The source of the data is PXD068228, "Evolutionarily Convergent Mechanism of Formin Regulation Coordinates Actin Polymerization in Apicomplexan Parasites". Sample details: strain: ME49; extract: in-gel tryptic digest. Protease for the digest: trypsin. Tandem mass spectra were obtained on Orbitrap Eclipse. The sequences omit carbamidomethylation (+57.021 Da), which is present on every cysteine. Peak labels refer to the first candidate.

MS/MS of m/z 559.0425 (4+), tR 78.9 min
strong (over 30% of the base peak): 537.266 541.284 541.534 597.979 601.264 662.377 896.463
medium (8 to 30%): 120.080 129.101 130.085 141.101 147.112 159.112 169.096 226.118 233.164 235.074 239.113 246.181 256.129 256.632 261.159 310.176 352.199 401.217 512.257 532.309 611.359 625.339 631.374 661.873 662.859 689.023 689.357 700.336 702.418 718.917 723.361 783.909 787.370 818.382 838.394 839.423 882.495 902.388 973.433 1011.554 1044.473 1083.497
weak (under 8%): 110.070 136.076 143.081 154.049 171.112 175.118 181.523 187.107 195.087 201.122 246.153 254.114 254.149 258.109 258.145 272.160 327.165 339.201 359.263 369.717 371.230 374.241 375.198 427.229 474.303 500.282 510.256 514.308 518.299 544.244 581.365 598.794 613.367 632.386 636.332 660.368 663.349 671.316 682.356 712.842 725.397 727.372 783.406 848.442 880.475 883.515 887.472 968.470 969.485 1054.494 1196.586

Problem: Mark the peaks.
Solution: 597.98: y15+++, 896.46: y15++, 541.53: y19++++ M+1, 541.28: y19++++, 512.26: y4+, 689.36: y18+++ M+1, 141.10: a2+, 783.91: y13++, 256.63: y4++, 256.13: b3+, 625.34: y5+, 169.10: b2+, 839.42: y14-NH3++, 1083.50: y9+, 689.02: y18+++, 375.20: y3+, 175.12: y1+, 1196.59: y10+, 110.07: imm. H, 598.79: y10++, 727.37: y12++, 371.23: int. LEK, 968.47: y8+, 246.15: y2+, 427.23: y7++, 369.72: y6++, 339.20: int. PQL

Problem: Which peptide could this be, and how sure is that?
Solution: APSSVPQLEKLDDDLLHEAR
Match probability: 0.99
Looks chimeric with: LFLSAVAADSVGSM(+15.99)YK (3+, m/z 558.95): 147.11: y1+, 261.16: b2+, 310.18: y2+, 374.24: b3+, 532.31: b5+, 544.24: y4+, 601.26: y5+, 700.34: y6+, 702.42: b7+, 902.39: y8+, 973.43: y9+